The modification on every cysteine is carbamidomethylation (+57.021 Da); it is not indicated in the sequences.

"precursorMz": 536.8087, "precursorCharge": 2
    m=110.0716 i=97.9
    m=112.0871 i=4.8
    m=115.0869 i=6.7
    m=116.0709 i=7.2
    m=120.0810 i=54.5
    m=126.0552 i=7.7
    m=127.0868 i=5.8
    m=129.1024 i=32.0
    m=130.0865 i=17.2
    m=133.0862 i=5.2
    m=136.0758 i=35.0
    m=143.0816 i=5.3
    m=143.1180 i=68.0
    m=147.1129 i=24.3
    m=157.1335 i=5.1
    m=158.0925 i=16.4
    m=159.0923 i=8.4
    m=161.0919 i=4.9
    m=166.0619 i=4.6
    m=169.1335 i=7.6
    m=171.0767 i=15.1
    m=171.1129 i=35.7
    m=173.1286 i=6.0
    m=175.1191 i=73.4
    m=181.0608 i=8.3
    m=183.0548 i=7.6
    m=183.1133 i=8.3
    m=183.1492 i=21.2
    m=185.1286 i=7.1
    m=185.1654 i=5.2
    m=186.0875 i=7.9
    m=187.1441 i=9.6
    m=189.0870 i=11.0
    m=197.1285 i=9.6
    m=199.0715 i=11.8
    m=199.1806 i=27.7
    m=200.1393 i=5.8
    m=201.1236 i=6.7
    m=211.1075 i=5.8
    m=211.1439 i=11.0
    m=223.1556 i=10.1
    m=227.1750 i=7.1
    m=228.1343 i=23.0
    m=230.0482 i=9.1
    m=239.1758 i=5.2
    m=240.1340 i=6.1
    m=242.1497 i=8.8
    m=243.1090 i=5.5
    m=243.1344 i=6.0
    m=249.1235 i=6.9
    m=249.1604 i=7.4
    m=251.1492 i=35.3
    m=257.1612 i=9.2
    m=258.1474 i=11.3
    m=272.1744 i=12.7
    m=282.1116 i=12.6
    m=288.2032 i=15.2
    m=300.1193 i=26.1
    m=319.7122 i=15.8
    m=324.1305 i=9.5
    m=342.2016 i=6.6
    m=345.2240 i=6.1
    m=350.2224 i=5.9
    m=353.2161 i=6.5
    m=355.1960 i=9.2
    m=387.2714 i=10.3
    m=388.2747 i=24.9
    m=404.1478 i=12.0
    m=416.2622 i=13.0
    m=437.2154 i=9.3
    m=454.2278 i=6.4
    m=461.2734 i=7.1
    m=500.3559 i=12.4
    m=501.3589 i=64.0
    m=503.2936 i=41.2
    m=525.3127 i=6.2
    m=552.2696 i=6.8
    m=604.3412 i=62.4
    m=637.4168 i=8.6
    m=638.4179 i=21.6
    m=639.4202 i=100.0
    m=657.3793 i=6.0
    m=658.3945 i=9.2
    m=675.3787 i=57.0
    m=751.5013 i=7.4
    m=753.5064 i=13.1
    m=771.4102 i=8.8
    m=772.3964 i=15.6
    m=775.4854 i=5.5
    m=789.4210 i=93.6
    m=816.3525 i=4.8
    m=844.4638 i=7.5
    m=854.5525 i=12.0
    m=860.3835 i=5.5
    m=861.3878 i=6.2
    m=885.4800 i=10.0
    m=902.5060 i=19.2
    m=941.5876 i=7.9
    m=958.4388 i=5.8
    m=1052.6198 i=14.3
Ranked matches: {"GLLNATSAAVR": "confident"}
Elemental formula: C45H81N15O15
Monoisotopic mass: 1071.6037 Da
Share of listed intensity explained: 32%
Bonds covered: 8 of 10
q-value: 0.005
Cleavage: one end was not made by the enzyme
Fragment annotation:
112.0871,immonium R-NH3
143.1180,a(2)
158.0925,y(1)-NH3
171.1129,b(2)
175.1191,y(1)
242.1497,AAV internal
257.1612,y(2)-NH3
345.2240,y(3)
416.2622,y(4)
503.2936,y(5)
604.3412,y(6)
675.3787,y(7)
771.4102,y(8)-H2O
772.3964,y(8)-NH3
789.4210,y(8)
885.4800,y(9)-NH3
902.5060,y(9)

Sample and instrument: Organisms in this study: Spodoptera frugiperda and Trichoplusia ni. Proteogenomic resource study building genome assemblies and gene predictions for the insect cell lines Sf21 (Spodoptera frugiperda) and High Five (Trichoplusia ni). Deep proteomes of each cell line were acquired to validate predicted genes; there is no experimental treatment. Proteolysis was carried out with trypsin. Peaks come from MaxQuant's processed lists, in which most multiply charged fragments are given as 1+.